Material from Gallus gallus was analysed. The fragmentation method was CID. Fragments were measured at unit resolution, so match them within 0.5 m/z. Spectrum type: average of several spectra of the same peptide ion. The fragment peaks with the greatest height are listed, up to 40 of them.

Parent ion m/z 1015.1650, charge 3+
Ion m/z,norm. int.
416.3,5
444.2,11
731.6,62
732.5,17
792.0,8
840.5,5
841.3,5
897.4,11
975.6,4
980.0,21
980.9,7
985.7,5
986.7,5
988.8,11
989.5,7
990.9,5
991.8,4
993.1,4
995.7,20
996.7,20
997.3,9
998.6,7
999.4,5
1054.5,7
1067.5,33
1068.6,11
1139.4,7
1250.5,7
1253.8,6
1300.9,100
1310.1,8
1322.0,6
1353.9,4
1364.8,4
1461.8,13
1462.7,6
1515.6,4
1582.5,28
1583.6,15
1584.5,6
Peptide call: WSGIPPQC[Carbamidomethyl]QPVTC[Carbamidomethyl]APPSLPEFGVLSYR
Assignment confidence: probable, 90%
Modifications: carbamidomethylation on C8 and carbamidomethylation on C13; Calculated monoisotopic mass: 3042.4732 Da; Share of listed intensity explained: 77%; Cleavages seen: 11 of 26; Order not fixed by the main ion series: W1-I4, P5-Q7, C8-Q9, P10-V11, T12-A14, P16-L18, P19-E20, F21-V23, Y26-R27
Peaks accounted for:
m/z 444.2: b4
m/z 731.6: y13++
m/z 792.0: b14++
m/z 840.5: b15++
m/z 841.3: y7
m/z 897.4: y16++
m/z 980.0: b18-H2O++
m/z 988.8: b18++
m/z 995.7: y18++
m/z 1054.5: b9
m/z 1067.5: y9
m/z 1068.6: y9 isotope
m/z 1139.4: y20++
m/z 1250.5: b11
m/z 1253.8: b23++
m/z 1300.9: y23++
m/z 1310.1: b24++
m/z 1353.9: b25++
m/z 1364.8: y12
m/z 1461.8: y13
m/z 1462.7: y13 isotope
m/z 1582.5: b14
m/z 1583.6: b14 isotope